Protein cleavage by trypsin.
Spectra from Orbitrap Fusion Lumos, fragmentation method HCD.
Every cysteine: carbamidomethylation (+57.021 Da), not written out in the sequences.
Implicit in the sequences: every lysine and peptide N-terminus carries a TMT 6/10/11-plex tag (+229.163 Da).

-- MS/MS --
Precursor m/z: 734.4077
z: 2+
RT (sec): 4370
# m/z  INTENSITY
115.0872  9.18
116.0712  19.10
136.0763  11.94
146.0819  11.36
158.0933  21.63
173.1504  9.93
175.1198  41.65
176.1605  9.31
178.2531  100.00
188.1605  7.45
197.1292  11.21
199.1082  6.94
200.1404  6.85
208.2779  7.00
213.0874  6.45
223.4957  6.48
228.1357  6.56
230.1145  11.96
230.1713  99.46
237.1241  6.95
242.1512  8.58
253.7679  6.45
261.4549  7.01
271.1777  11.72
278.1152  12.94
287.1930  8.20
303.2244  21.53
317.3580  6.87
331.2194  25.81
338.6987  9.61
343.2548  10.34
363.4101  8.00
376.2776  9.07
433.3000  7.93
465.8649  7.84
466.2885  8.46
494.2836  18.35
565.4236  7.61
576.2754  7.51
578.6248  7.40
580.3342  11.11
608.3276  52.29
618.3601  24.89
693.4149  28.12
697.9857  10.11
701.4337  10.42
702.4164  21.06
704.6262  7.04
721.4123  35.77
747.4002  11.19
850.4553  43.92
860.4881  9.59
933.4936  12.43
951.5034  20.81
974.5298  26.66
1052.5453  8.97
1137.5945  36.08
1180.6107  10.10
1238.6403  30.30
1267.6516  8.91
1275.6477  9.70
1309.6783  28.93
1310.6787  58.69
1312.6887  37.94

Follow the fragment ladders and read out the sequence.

With a charge of 2+, the precursor at m/z 734.4077 amounts to 1466.801 Da as a neutral molecule.

From the C-terminus, the y series, with water plus one proton (19.018) as its origin:
y1 175.1198: +156.1020 = R
y ion 618.3601: +443.2403 = a gap (residues unknown)
y ion 747.4002: +129.0401 = E
y ion 860.4881: +113.0879 = L/I
y ion 974.5298: +114.0417 = N
y ion 1137.5945: +163.0647 = Y
From: last y ion; to: whole peptide (MH+); difference: 330.21 = T with the terminal +229.16

The b ions, taken from the N-terminus, build up from a proton (1.007):
b1 331.2194: +330.2121 = T with the terminal +229.16
b2 494.2836: +163.0642 = Y
b3 608.3276: +114.0440 = N
b4 721.4123: +113.0847 = L/I
b5 850.4553: +129.0430 = E
b6 951.5034: +101.0481 = T
b7 1052.5453: +101.0419 = T
b8 1180.6107: +128.0654 = Q
Delta (MH+ - H2O - last b): 269.19 = a gap consistent with L/I + R

From b 1180.6107, y 175.1198 and the neutral mass: 113.08 = L/I

TYNLETTQIR is the matched peptide, and its calculated mass is 1466.793 Da. Note that the steps do not separate L from I.

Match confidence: firm, 99%
Annotated peaks: 136.08: immonium Y, 158.09: y1-NH3, 175.12: y1, 230.17: cleaved tag, 271.18: y2-NH3, 303.22: a1, 331.22: b1, 466.29: a2, 494.28: b2, 580.33: a3, 608.33: b3, 618.36: y5, 693.41: a4, 721.41: b4, 747.40: y6, 850.46: b5, 860.49: y7, 933.49: b6-H2O, 951.50: b6, 974.53: y8, 1052.55: b7, 1137.59: y9, 1180.61: b8